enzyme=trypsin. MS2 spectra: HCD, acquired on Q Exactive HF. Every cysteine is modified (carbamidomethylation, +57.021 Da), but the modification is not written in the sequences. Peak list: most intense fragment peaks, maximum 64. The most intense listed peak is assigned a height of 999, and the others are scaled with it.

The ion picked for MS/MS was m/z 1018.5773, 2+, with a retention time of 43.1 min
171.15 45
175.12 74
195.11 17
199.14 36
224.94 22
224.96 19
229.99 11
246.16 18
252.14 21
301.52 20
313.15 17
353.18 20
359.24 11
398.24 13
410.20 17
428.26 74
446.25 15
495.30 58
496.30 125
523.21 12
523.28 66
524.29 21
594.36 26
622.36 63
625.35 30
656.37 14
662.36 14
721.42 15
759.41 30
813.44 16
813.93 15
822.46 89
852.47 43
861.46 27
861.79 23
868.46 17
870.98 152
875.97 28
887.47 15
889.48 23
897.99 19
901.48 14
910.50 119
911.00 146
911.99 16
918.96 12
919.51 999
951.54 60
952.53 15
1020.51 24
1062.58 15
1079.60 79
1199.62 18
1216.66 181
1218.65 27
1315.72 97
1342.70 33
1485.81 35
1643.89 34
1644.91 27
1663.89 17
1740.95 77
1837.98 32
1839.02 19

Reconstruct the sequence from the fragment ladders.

With m/z 1018.5773 and charge 2+, the precursor has a neutral mass of 2035.140 Da.

y series, read from the C-terminus, beginning at water plus a proton (19.018):
y1 175.12: +156.10 = R
y2 246.16: +71.04 = A
y3 359.24: +113.08 = L/I
y4 496.30: +137.06 = H
y5 625.35: +129.05 = E
y7 852.47: +227.12 = tentatively A + R, or L/I + N, or Q + V, order unknown
y8 951.54: +99.07 = V
y9 1079.60: +128.06 = Q
y10 1216.66: +137.06 = H
y11 1315.72: +99.06 = V
y? 1643.89: +328.17 = residues left unassigned
y? 1740.95: +97.06 = P
Whole peptide (MH+) minus the last y ion: 295.20 = residues left unassigned

b-ion ladder, read starting at the N-terminus, from a single proton (1.007):
b2 199.14: +198.13 = perhaps V + V
b? 721.42: +522.28 = residues left unassigned

From b 199.14, y 1740.95 and the neutral mass: 97.06 = P

So far the sequence reads <198.13>PP<328.17>VHQV<227.12>EHLAR, with masses in place of the unread parts. L = Leu or Ile.

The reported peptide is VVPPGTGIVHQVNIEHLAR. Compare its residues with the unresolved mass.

- VV: calculated 198.137, observed 198.13
- GTGI: calculated 328.175, observed 328.17
- NI: calculated 227.127, observed 227.12
The peptide's calculated mass is 2035.133 Da.

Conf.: 99%
Ion assignments: 175.12: y1 | 246.16: y2 | 359.24: y3 | 496.30: y4 | 625.35: y5 | 852.47: y7 | 951.54: y8 | 1079.60: y9 | 1216.66: y10 | 1315.72: y11 | 1643.89: y15 | 822.46: y15++ | 1740.95: y16 | 870.98: y16++ | 919.51: y17++ | 199.14: b2 | 721.42: b8 | 1062.58: y9-NH3 | 813.44: y15-H2O++ | 910.50: y17-H2O++ | 911.00: y17-NH3++ | 171.15: a2 | 195.11: int(PP) | 252.14: int(PPG) | 313.15: int(PGTG) | 353.18: int(PPGT) | 410.20: int(PPGTG)